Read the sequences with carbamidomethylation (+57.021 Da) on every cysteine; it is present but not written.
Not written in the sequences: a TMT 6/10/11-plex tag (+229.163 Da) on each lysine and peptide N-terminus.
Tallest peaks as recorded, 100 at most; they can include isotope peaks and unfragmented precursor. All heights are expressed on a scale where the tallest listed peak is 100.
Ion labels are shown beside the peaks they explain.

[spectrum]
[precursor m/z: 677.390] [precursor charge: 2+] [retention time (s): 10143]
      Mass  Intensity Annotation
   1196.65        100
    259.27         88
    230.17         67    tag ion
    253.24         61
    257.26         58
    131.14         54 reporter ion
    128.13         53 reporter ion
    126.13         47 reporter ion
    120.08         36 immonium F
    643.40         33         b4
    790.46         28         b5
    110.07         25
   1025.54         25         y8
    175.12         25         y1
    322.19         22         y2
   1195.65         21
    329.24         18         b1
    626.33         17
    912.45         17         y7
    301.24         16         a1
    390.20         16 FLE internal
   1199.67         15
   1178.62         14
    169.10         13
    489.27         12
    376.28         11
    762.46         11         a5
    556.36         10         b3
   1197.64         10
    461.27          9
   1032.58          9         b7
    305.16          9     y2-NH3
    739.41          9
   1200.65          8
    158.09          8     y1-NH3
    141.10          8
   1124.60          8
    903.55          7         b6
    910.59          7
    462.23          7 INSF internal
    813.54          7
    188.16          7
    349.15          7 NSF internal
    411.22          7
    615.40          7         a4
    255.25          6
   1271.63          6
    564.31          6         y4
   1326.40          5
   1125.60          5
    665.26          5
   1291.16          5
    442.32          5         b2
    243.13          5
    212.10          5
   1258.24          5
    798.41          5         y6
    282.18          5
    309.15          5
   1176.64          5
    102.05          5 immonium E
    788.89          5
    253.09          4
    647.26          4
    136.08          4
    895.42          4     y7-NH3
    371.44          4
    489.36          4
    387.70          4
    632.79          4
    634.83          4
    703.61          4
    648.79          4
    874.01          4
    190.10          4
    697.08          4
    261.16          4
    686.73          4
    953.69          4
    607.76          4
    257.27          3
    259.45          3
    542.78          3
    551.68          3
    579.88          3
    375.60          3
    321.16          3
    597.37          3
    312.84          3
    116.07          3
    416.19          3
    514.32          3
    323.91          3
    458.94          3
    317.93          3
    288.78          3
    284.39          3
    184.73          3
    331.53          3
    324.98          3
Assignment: VINSFLEFR 99%
Mods: only the fixed ones
Molecular formula: C61[13C]4H101N14[15N]O16
Matched intensity: 44%
Bonds covered: 8 of 8
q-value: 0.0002
Protein: N-acyl-aliphatic-L-amino acid amidohydrolase (MGAL_10B072487, A0A8B6CSM8)
Precursor neutral mass: 1352.765 Da
Another precursor seems to contribute: CVHLPALEPLLHDAPPNILK [z=4] - y1 376.28, b2 489.27, y2 489.36, b3 626.33, b4 739.41, y5 813.54, y6 910.59

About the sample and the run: In terms of species, the sample is from Mytilus galloprovincialis. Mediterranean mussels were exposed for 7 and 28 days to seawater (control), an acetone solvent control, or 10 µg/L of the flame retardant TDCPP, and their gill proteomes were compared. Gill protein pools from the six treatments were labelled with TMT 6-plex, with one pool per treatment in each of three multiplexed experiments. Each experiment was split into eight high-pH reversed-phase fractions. Conditions of this sample: run type: fraction series; material: gills; mixed conditions: control, solvent control (acetone) and TDCPP 10 µg/L at 7 and 28 days; extract: high pH reversed-phase peptide fraction; fraction: fraction 7. The enzyme used for digestion was trypsin. Measured on LTQ Orbitrap Elite.